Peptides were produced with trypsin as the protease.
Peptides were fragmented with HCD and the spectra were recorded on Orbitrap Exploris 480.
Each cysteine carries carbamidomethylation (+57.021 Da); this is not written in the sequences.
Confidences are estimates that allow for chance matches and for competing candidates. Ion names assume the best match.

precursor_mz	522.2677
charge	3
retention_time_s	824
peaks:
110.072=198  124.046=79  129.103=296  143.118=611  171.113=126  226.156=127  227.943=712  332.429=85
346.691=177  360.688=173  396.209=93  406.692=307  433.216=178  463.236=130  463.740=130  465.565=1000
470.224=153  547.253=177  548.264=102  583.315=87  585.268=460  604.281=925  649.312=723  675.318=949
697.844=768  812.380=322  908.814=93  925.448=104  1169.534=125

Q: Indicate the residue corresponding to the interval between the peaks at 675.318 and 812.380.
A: That is a gap of 137.062, so it matches histidine (H) (residue mass 137.059).

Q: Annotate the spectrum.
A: [(433.216, "y5"), (547.253, "y7"), (604.281, "y8"), (675.318, "y9"), (812.380, "y10"), (406.692, "y10^2+"), (463.236, "y11^2+"), (1169.534, "y13"), (585.268, "y13^2+"), (649.312, "y14^2+"), (697.844, "y15^2+"), (465.565, "y15^3+"), (171.113, "b2"), (143.118, "a2"), (226.156, "internal-PK"), (470.224, "internal-PKED"), (110.072, "imm. H"), (463.740, "y11^2+ isotope")]

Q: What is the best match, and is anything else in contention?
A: AVPKEDIHAGGGGGGSR (99%)